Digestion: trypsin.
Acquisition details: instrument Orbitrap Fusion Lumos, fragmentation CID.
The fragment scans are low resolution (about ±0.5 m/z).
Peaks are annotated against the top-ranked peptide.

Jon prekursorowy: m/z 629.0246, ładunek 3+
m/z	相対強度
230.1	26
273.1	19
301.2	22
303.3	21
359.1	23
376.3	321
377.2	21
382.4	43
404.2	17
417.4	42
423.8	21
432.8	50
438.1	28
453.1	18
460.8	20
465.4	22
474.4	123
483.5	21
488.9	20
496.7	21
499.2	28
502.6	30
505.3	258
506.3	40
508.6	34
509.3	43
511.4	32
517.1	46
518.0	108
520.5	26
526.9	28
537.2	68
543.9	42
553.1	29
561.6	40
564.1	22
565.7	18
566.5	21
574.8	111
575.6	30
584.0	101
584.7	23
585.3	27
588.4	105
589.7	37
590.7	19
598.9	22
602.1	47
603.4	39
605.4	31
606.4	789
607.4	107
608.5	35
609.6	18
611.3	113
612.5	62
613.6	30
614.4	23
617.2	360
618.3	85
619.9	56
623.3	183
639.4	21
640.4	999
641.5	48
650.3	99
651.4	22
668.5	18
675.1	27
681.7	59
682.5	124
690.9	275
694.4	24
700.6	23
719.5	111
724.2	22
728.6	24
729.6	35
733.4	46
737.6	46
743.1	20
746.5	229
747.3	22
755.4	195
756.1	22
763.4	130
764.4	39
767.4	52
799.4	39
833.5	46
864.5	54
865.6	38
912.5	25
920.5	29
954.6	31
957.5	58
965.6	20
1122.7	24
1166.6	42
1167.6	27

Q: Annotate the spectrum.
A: y_1 at 376.3, y_1 iso1 at 377.2, b_4 at 438.1, b_9-H2O²⁺ at 474.4, y_2 at 505.3, y_2 iso1 at 506.3, y_7²⁺ at 511.4, b_10-H2O²⁺ at 518.0, b_5 at 537.2, b_11-H2O²⁺ at 574.8, b_11²⁺ at 584.0, y_3-H2O at 588.4, y_3 at 606.4, y_3 iso1 at 607.4, precursor-H2O³⁺ at 623.3, b_12²⁺ at 640.4, b_6 at 650.3, b_6 iso1 at 651.4, b_13²⁺ at 690.9, y_4 at 719.5, b_14-H2O²⁺ at 746.5, b_14²⁺ at 755.4, b_7 at 763.4, b_7 iso1 at 764.4, y_5 at 833.5, b_8 at 864.5, b_8 iso1 at 865.6, y_6 at 920.5, y_8 at 1122.7, b_11 at 1166.6, b_11 iso1 at 1167.6

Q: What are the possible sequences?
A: HSNVVILTTSNITEK[TMT6plex]
P(correct): 0.99

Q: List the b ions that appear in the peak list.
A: b4, b5, b6, b7, b8, b11, b12, b13 and b14.

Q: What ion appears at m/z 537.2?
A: The ion at m/z 537.2 is b_5, corresponding to the first 5 residues (HSNVV), charge 1+.

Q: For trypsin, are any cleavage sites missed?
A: Zero.